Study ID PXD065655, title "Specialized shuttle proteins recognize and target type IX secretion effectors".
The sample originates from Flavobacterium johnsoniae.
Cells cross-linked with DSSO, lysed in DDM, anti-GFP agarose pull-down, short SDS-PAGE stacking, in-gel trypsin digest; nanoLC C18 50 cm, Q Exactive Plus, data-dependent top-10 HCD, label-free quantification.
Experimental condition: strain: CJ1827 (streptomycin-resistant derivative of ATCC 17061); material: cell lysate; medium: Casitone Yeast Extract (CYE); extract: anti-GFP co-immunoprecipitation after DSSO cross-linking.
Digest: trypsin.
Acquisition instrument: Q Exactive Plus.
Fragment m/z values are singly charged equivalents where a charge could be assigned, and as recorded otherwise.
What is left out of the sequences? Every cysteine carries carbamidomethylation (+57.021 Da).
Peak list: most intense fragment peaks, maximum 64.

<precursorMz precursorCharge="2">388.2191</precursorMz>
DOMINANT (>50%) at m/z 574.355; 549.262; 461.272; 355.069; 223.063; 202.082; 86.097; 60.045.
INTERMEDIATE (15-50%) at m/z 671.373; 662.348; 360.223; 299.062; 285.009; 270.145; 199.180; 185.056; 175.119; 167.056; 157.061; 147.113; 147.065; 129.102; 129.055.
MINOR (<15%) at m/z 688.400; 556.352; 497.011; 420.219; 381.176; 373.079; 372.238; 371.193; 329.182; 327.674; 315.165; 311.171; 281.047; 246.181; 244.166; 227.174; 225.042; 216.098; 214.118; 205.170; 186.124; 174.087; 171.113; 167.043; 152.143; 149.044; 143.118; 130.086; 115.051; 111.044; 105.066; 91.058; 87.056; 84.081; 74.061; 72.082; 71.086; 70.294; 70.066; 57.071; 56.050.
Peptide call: SNLTNVK (0.99)
Mods: none; Theoretical neutral mass: 774.4236 Da; Precursor error: +0.1 ppm; Cleavages seen: 6 of 6; Observed mass: 774.424 Da
Peak labels:
- 60.045: a1
- 72.082: Imm-V
- 74.061: Imm-T
- 84.081: Imm-K-17
- 86.097: Imm-L/I
- 87.056: Imm-N
- 129.102: y1-18
- 130.086: y1-17
- 147.113: y1
- 174.087: a2
- 185.056: b2-17
- 186.124: internal-NV-28
- 202.082: b2
- 214.118: internal-NV
- 216.098: internal-TN
- 246.181: y2
- 311.171: internal-NLT-18
- 315.165: b3
- 329.182: internal-NLT
- 360.223: y3
- 461.272: y4
- 574.355: y5
- 671.373: y6-17
- 688.400: y6